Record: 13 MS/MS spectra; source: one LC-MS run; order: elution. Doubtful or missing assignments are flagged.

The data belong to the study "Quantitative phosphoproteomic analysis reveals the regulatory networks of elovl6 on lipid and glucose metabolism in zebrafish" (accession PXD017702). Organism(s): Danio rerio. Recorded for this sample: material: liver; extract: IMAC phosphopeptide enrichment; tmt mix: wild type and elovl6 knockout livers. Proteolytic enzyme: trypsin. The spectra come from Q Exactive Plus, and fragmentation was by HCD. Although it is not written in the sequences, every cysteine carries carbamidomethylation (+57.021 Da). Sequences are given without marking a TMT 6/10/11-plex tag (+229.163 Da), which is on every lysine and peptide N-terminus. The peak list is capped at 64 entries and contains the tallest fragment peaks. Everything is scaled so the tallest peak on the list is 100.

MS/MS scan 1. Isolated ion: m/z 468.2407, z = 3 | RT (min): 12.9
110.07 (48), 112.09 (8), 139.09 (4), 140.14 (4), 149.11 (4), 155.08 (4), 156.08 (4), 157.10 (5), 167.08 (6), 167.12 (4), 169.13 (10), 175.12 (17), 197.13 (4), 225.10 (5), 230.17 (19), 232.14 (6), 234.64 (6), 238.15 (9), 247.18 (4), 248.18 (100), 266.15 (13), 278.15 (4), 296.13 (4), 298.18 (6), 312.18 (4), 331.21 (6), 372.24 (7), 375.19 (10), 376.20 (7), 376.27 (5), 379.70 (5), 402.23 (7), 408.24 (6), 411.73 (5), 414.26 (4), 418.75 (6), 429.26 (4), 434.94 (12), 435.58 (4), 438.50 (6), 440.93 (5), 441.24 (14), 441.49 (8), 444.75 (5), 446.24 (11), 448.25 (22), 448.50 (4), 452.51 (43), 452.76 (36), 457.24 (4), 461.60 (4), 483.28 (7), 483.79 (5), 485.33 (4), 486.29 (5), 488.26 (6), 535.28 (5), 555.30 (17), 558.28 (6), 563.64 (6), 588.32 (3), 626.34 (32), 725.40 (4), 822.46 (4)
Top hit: PSS[Phospho]PVASHVGR [high]
Ions assigned:
175.12 → y1
232.14 → y2
331.21 → y3
234.64 → y4++
555.30 → y5
278.15 → y5++
626.34 → y6
725.40 → y7
822.46 → y8
411.73 → y8++
414.26 → b2
446.24 → y9-H3PO4++
483.28 → b3-H3PO4
435.58 → precursor-H3PO4+++
296.13 → ASH internal
110.07 → Imm-H
112.09 → Imm-R-NH3
230.17 → intact tag

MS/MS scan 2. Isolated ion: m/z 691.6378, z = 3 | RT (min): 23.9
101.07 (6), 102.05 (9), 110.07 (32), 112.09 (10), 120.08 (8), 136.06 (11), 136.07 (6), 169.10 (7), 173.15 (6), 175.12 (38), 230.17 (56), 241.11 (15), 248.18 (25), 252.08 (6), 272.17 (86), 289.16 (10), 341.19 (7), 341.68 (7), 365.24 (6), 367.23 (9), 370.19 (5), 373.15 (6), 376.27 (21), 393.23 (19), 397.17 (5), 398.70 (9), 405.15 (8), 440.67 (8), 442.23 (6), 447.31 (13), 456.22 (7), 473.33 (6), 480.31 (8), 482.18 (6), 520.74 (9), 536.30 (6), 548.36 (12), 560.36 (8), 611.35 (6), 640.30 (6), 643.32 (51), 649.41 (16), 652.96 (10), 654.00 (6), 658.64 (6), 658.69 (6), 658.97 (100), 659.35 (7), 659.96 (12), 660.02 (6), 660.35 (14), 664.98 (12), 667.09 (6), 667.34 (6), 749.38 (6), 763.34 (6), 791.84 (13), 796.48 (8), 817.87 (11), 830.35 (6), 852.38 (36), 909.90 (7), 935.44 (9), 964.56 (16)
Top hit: YPMQADEDRPSDS[Phospho]PR [fairly high]
Ions assigned:
175.12 → y1
272.17 → y2
393.23 → b1
749.38 → b4
935.44 → b6
817.87 → b12++
341.19 → y3-H3PO4
456.22 → y4-H3PO4
640.30 → y6-H3PO4
398.70 → y7-H3PO4++
520.74 → y9-H3PO4++
791.84 → y14-H3PO4++
852.38 → b13-H3PO4++
365.24 → a1
658.97 → precursor-H3PO4+++
101.07 → Imm-Q
102.05 → Imm-E
112.09 → Imm-R-NH3
136.07 → Imm-Y
230.17 → intact tag

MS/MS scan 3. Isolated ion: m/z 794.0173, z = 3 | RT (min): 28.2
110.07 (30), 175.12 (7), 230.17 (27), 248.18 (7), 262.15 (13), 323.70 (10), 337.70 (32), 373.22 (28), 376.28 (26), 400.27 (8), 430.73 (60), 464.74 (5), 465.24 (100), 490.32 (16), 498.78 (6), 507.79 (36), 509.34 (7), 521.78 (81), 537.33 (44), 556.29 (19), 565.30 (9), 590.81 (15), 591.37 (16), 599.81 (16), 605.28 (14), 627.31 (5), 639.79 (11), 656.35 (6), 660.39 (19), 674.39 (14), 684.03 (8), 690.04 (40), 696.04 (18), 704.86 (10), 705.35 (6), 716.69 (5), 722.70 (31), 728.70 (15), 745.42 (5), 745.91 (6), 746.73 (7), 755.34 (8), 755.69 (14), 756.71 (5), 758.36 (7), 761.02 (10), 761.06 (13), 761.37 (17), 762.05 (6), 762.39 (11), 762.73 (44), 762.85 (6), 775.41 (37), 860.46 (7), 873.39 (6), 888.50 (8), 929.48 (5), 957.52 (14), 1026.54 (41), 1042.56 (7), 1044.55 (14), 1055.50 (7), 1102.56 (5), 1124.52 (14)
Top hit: GLHHADS[Phospho]ISS[Phospho]IDS[Phospho]TNK [low]; or GLHHADS[Phospho]IS[Phospho]SIDS[Phospho]TNK [very low]
Ions assigned, taking the likeliest candidate:
376.28 → y1
490.32 → y2
591.37 → y3
758.36 → y4
873.39 → y5
400.27 → b2
537.33 → b3
674.39 → b4
337.70 → b4++
745.42 → b5
373.22 → b5++
860.46 → b6
430.73 → b6++
660.39 → y4-H3PO4
775.41 → y5-H3PO4
888.50 → y6-H3PO4
1055.50 → y7-H3PO4
929.48 → b7-H3PO4
465.24 → b7-H3PO4++
1042.56 → b8-H3PO4
521.78 → b8-H3PO4++
565.30 → b9-H3PO4++
605.28 → b9-H2O++
762.85 → b12-H3PO4++
509.34 → a3
110.07 → Imm-H
230.17 → intact tag

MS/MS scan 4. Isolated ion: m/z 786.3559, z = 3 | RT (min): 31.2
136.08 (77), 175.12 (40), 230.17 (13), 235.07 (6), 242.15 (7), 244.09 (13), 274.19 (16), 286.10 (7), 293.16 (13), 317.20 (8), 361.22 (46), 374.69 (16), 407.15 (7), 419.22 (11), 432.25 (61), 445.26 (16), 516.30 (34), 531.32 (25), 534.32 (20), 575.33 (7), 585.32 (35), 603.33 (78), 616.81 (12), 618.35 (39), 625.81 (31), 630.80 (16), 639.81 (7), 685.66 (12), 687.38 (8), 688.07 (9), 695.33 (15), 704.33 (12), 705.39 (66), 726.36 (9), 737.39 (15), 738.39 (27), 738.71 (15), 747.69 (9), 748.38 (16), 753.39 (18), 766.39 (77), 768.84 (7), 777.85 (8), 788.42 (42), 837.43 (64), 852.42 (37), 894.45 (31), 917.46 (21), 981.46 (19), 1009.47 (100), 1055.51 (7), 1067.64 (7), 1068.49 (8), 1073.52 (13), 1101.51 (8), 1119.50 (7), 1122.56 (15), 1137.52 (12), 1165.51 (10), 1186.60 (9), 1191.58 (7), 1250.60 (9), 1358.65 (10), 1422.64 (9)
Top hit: SQASYAGDLS[Phospho]SEM[Oxidation]SSVASVR [fairly high]; or SQASYAGDLSS[Phospho]EM[Oxidation]SSVASVR [very low]
Ions assigned, taking the likeliest candidate:
175.12 → y1
274.19 → y2
361.22 → y3
432.25 → y4
531.32 → y5
618.35 → y6
705.39 → y7
852.42 → y8
981.46 → y9
1068.49 → y10
317.20 → b1
445.26 → b2
516.30 → b3
603.33 → b4
766.39 → b5
837.43 → b6
894.45 → b7
1009.47 → b8
1122.56 → b9
687.38 → y7-H2O
788.42 → y8-CH4SO
917.46 → y9-CH4SO
1137.52 → y11-H3PO4
1250.60 → y12-H3PO4
1422.64 → y14-H3PO4
585.32 → b4-H2O
748.38 → b5-H2O
1191.58 → b10-H3PO4
575.33 → a4
235.07 → M[Oxidation]S internal
244.09 → AGD internal
407.15 → YAGD internal
136.08 → Imm-Y
230.17 → intact tag

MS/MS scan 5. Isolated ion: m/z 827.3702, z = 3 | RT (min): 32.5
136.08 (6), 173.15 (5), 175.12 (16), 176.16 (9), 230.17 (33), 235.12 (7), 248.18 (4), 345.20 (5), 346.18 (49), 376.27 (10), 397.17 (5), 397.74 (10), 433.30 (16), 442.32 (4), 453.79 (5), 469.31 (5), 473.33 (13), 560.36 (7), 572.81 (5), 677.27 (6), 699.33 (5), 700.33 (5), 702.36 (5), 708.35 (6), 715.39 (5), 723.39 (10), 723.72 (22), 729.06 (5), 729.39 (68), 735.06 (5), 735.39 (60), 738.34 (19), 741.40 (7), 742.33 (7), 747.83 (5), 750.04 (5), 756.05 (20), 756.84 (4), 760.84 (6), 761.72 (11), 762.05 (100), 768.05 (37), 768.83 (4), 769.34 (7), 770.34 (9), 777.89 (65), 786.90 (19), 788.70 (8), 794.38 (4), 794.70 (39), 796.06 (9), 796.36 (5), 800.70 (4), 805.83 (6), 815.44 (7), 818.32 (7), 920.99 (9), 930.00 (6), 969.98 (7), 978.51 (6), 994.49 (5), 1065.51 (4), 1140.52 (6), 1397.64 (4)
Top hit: LVRS[Phospho]RT[Phospho]AS[Phospho]GSSITSFDGNR [very low]; or LVRS[Phospho]RTAS[Phospho]GSS[Phospho]ITSFDGNR [very low]; or LVRS[Phospho]RTAS[Phospho]GS[Phospho]SITSFDGNR [very low]
Ions assigned, taking the likeliest candidate:
175.12 → y1
346.18 → y3
796.36 → y7
1140.52 → y11
442.32 → b2
794.70 → precursor-H3PO4+++
230.17 → intact tag

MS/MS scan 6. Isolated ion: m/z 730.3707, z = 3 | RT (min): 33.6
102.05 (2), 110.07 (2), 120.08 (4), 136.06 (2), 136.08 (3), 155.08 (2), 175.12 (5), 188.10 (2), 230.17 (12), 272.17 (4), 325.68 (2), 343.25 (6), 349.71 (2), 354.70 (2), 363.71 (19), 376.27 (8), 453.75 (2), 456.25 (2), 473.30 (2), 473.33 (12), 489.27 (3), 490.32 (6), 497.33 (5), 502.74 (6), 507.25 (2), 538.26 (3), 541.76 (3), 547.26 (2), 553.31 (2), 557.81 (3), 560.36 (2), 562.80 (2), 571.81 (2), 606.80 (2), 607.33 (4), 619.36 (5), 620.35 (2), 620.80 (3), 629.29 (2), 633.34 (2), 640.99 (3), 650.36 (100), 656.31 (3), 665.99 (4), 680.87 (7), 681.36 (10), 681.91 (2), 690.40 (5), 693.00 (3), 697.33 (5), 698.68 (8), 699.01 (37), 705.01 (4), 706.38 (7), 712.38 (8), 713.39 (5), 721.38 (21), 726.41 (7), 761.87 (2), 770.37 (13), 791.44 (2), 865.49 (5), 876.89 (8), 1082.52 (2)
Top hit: SRPSS[Phospho]PTAFALDPPPSPR [fairly high]; or SRPS[Phospho]SPTAFALDPPPSPR [very low]
Ions assigned, taking the likeliest candidate:
175.12 → y1
272.17 → y2
456.25 → y4
553.31 → y5
650.36 → y6
325.68 → y6++
473.30 → b2
547.26 → b8++
620.80 → b9++
656.31 → b10++
770.37 → b12++
633.34 → y6-NH3
726.41 → b5-H3PO4
363.71 → b5-H3PO4++
502.74 → b7-H2O++
538.26 → b8-H2O++
571.81 → b9-H3PO4++
607.33 → b10-H3PO4++
721.38 → b12-H3PO4++
120.08 → Imm-F
230.17 → intact tag

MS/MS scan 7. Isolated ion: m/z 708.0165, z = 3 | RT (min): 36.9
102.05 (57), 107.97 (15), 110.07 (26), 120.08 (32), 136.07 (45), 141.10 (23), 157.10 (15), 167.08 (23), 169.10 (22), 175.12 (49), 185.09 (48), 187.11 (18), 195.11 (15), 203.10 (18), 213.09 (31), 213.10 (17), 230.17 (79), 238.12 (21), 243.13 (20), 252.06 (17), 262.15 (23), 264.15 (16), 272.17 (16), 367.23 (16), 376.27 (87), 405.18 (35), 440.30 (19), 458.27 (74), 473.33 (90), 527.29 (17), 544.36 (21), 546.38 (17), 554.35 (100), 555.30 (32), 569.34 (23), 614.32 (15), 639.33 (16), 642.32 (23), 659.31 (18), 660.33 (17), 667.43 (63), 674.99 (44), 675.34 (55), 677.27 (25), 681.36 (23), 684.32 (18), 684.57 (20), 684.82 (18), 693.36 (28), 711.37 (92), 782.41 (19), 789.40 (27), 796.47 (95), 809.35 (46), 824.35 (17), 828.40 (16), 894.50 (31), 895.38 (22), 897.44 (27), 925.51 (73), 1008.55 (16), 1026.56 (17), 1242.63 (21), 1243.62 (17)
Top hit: PLNLEETTDAPSS[Phospho]PVSR [high]
Ions assigned:
175.12 → y1
262.15 → y2
458.27 → y4
809.35 → y7
405.18 → y7++
440.30 → b2
554.35 → b3
667.43 → b4
796.47 → b5
925.51 → b6
1026.56 → b7
1242.63 → b9
527.29 → y5-H3PO4
264.15 → y5-H3PO4++
614.32 → y6-H3PO4
711.37 → y7-H3PO4
782.41 → y8-H3PO4
897.44 → y9-H3PO4
1008.55 → b7-H2O
102.05 → Imm-E
230.17 → intact tag

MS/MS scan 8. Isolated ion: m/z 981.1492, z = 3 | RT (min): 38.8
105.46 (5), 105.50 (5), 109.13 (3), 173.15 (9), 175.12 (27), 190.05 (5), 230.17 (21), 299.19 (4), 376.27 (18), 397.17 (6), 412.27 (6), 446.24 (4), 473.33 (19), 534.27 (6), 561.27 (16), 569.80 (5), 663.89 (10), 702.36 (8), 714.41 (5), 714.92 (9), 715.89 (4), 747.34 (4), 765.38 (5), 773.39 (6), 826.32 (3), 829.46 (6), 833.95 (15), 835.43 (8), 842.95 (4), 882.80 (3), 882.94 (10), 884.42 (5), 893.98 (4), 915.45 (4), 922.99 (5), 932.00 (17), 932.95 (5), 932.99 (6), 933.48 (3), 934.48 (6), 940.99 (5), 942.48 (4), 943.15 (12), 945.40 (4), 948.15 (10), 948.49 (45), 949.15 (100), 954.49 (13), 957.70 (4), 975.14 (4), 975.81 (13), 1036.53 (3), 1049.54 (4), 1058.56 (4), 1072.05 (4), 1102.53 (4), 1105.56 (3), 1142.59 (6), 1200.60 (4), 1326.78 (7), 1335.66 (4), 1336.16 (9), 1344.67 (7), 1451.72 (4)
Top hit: S[Phospho]ENADSEIETETPVKAPAPFDR [low]; or SENADS[Phospho]EIETETPVKAPAPFDR [low]
Ions assigned, taking the likeliest candidate:
175.12 → y1
534.27 → y4
702.36 → y6
773.39 → y7
1326.78 → y10
663.89 → y10++
714.41 → y11++
829.46 → y13++
893.98 → y14++
1058.56 → y17++
397.17 → b1
826.32 → b5
1049.54 → y17-H2O++
1142.59 → y19-H2O++
948.49 → precursor-H3PO4+++
975.14 → precursor-H2O+++
230.17 → intact tag
714.92 → y11++ 13C

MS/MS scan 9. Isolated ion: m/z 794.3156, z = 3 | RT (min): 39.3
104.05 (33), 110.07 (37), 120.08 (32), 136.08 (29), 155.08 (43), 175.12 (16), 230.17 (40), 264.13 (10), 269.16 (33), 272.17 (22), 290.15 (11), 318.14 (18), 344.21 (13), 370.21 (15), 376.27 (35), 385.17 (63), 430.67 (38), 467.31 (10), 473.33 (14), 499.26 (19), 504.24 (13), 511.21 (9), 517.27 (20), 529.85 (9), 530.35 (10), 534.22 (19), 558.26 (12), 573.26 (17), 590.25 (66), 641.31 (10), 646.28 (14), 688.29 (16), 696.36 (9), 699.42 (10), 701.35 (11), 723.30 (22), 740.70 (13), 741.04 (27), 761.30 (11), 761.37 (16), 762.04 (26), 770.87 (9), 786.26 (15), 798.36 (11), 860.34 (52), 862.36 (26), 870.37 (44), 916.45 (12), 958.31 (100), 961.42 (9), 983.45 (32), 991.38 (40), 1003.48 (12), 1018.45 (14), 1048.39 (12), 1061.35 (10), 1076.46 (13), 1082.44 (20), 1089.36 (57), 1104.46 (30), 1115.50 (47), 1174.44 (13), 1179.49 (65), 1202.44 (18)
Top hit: NCS[Phospho]N[Deamidated]GDMLPGYTDM[Oxidation]ETHI [fairly high]
Ions assigned:
269.16 → y2
370.21 → y3
646.28 → y5
862.36 → y7
1082.44 → y9
1179.49 → y10
590.25 → y10++
344.21 → b1
504.24 → b2
786.26 → b4
958.31 → b6
1089.36 → b7
1202.44 → b8
798.36 → y7-CH4SO
961.42 → y8-CH4SO
1018.45 → y9-CH4SO
1115.50 → y10-CH4SO
558.26 → y10-CH4SO++
573.26 → b3-H3PO4
688.29 → b4-H3PO4
860.34 → b6-H3PO4
991.38 → b7-H3PO4
1104.46 → b8-H3PO4
1061.35 → a7
1174.44 → a8
155.08 → PG internal
318.14 → PGY internal
534.22 → PGYTD internal
104.05 → Imm-M
110.07 → Imm-H
136.08 → Imm-Y
230.17 → intact tag

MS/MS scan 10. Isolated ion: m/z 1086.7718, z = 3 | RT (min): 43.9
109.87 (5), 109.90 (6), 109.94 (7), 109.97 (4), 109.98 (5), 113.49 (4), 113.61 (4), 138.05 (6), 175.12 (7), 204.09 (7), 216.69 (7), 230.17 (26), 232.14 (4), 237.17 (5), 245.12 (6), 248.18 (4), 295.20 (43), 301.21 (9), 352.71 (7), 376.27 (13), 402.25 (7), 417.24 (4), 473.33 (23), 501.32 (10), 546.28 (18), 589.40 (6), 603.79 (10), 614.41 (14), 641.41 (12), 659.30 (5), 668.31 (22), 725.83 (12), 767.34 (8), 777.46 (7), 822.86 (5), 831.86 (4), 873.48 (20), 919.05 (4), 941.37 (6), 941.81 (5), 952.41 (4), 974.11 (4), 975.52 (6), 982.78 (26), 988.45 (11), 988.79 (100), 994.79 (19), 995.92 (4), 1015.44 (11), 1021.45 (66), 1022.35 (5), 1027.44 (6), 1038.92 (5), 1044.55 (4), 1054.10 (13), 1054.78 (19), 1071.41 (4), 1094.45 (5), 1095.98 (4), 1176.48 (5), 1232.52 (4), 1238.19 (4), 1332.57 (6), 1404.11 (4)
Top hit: ATVLYS[Phospho]ES[Phospho]EEET[Phospho]DEDEEEDKGR [fairly high]
Ions assigned:
175.12 → y1
232.14 → y2
589.40 → y3
295.20 → y3++
352.71 → y4++
417.24 → y5++
546.28 → y7++
603.79 → y8++
668.31 → y9++
725.83 → y10++
301.21 → b1
402.25 → b2
501.32 → b3
614.41 → b4
777.46 → b5
659.30 → y9-H2O++
767.34 → y11-H3PO4++
831.86 → y12-H3PO4++
975.52 → b7-H3PO4
473.33 → a3
1054.10 → precursor-H3PO4+++
230.17 → intact tag

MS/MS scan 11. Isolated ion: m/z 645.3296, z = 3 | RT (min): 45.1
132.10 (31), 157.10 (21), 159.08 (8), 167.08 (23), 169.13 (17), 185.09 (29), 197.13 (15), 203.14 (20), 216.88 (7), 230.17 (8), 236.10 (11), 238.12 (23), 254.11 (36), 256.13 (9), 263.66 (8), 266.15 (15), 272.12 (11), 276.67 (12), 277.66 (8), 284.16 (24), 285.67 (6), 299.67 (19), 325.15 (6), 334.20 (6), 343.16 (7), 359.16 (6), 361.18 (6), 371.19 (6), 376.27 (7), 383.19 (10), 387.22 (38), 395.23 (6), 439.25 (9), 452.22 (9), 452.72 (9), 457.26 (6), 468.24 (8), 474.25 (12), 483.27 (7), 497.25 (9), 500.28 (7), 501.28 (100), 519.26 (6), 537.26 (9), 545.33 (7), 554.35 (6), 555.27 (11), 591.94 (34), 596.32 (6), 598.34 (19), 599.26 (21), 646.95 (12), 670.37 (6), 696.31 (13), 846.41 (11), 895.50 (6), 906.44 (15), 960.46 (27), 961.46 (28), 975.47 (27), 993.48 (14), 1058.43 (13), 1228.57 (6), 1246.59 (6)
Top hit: STT[Phospho]PPLSPSSPVSPSAL [medium]; or ST[Phospho]TPPLSPSSPVSPSAL [very low]; or S[Phospho]TTPPLSPSSPVSPSAL [very low]
Ions assigned, taking the likeliest candidate:
132.10 → y1
203.14 → y2
387.22 → y4
474.25 → y5
670.37 → y7
599.26 → b3
696.31 → b4
906.44 → b6
993.48 → b7
501.28 → b3-H3PO4
598.34 → b4-H3PO4
895.50 → b7-H3PO4
975.47 → b7-H2O
1246.59 → b10-H2O
238.12 → PSA-H2O internal
254.11 → SPS-H2O internal
256.13 → PSA internal
266.15 → SPV-H2O internal
272.12 → SPS internal
284.16 → SPV internal
343.16 → SPSA internal
359.16 → SPSS internal
371.19 → SSPV internal
395.23 → PPLS internal
468.24 → PSSPV internal
555.27 → PSSPVS internal
230.17 → intact tag

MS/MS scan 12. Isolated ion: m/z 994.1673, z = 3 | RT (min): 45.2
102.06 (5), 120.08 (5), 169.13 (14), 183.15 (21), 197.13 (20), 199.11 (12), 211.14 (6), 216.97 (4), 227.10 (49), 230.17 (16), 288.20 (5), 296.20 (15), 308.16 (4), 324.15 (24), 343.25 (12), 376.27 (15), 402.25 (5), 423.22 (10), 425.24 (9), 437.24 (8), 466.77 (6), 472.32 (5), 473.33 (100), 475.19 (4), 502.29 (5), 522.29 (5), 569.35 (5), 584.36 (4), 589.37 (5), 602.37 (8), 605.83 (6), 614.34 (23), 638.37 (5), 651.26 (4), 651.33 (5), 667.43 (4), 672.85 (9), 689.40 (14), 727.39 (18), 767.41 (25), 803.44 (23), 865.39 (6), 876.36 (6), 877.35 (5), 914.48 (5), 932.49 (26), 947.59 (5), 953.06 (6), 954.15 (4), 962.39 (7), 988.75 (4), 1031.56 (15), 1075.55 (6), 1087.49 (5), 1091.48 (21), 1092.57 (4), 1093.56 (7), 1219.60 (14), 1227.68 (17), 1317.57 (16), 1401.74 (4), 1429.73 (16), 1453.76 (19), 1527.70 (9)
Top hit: LPES[Phospho]EPEPEPIPEPVVENSEPK [high]
Ions assigned:
376.27 → y1
473.33 → y2
602.37 → y3
689.40 → y4
803.44 → y5
932.49 → y6
1031.56 → y7
1227.68 → y9
614.34 → y9++
1453.76 → y11
727.39 → y11++
343.25 → b1
569.35 → b3
865.39 → b5
1091.48 → b7
1317.57 → b9
1527.70 → b11
584.36 → y3-H2O
914.48 → y6-H2O
605.83 → y9-NH3++
638.37 → b4-H3PO4
767.41 → b5-H3PO4
1219.60 → b9-H3PO4
1429.73 → b11-H3PO4
169.13 → PV-CO internal
183.15 → PI-CO internal
197.13 → PV internal
199.11 → PE-CO internal
211.14 → PI internal
227.10 → PE internal
296.20 → PVV internal
324.15 → PEP internal
423.22 → PEPV internal
425.24 → EPVV internal
437.24 → PEPI internal
522.29 → PEPVV internal
651.33 → PEPVVE internal
102.06 → Imm-E
230.17 → intact tag

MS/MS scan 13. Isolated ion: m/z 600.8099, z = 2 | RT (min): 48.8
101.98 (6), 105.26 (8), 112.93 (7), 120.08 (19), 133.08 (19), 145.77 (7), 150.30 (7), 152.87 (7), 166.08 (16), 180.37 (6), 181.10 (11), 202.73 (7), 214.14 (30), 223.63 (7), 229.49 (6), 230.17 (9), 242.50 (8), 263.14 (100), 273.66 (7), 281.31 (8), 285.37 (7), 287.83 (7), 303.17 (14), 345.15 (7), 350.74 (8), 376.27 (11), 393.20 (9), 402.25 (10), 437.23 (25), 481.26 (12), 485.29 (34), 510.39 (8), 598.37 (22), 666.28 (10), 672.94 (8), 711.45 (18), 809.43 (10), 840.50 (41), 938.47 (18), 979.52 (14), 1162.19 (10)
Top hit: TAT[Phospho]IIEPF [high]
Ions assigned:
166.08 → y1
263.14 → y2
402.25 → b2
809.43 → b5
938.47 → b6
485.29 → b3-H3PO4
598.37 → b4-H3PO4
711.45 → b5-H3PO4
840.50 → b6-H3PO4
120.08 → Imm-F
230.17 → intact tag